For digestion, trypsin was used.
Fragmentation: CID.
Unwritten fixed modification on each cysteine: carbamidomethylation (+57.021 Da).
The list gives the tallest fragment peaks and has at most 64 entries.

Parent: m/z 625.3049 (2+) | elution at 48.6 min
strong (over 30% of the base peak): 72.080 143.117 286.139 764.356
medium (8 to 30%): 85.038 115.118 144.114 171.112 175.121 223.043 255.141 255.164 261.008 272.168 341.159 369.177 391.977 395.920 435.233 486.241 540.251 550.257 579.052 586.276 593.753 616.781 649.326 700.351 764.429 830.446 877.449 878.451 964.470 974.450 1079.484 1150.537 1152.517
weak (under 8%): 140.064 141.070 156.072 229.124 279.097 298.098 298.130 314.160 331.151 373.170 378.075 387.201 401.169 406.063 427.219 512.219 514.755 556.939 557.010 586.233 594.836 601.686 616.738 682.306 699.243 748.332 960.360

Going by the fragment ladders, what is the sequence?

Given a precursor m/z of 625.3049 and a charge of 2+, the neutral mass equals 1248.595 Da.

Series: y; read from: C-terminus; start: water plus a proton (19.018):
y1 175.121: +156.103 = R
y2 272.168: +97.047 = P
y3 435.233: +163.065 = Y
y4 550.257: +115.024 = D
y5 649.326: +99.069 = V
y6 764.356: +115.030 = D
y7 877.449: +113.093 = L/I
y8 964.470: +87.021 = S
y9 1079.484: +115.014 = D
y10 1150.537: +71.053 = A
Difference between MH+ and the last y ion: 99.07 = V

b ions in order from the N-terminus, measured from a proton (1.007):
b2 171.112: +170.105 = a gap that fits A + V, or G + L/I (order open)
b3 286.139: +115.027 = D
b4 373.170: +87.031 = S
b? 700.351: +327.181 = a gap of unknown composition

The peptide that matches is VADSLDVDYPR, with a calculated mass of 1248.599 Da. These steps cannot tell L from I.

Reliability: very high, 99%
Ions assigned: y1 +R at 175.121 | y2 +P at 272.168 | y3 +Y at 435.233 | y4 +D at 550.257 | y5 +V at 649.326 | y6 +D at 764.356 | y7 +L at 877.449 | y8 +S at 964.470 | y9 +D at 1079.484 | y9++ at 540.251 | y10 +A at 1150.537 | b2 +VA at 171.112 | b3 +D at 286.139 | b4 +S at 373.170 | b7 +LDV at 700.351 | y2-NH3 at 255.141 | a2 at 143.117 | p-NH3++ at 616.781 | internal DY at 279.097 | imm V at 72.080